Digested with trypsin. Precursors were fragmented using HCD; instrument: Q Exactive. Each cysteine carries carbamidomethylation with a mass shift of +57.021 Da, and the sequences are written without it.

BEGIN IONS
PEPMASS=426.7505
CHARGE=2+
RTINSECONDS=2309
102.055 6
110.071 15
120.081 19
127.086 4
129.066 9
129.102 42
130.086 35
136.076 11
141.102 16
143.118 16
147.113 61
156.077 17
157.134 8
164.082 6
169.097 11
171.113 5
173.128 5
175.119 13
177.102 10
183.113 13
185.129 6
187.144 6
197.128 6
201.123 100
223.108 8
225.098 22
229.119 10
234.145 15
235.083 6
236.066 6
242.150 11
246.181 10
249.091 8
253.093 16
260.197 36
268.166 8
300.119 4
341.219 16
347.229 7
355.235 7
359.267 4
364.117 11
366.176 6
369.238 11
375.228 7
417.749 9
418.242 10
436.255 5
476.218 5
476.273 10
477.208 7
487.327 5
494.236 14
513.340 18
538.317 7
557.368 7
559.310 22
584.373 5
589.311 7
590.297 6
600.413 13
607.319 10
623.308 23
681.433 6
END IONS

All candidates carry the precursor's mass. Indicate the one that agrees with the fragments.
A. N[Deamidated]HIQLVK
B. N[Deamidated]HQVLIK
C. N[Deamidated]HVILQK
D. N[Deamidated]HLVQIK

N[Deamidated]HIQLVK, listed as A. The number of matched b and y ions is 10 for A, 5 for B, 4 for C and 7 for D.

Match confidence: 99%
Peaks accounted for: 110.07 is imm(H); 129.10 is y1-H2O+; 130.09 is y1-NH3+; 147.11 is y1+; 225.10 is a2+; 235.08 is b2-H2O+; 236.07 is b2-NH3+; 246.18 is y2+; 253.09 is b2+; 341.22 is int. QLV; 355.24 is int. IQL; 359.27 is y3+; 366.18 is b3+; 369.24 is y6++; 417.75 is precursor-H2O++; 418.24 is precursor-NH3++; 476.22 is b4-H2O+; 477.21 is b4-NH3+; 487.33 is y4+; 494.24 is b4+; 589.31 is b5-H2O+; 590.30 is b5-NH3+; 600.41 is y5+; 607.32 is b5+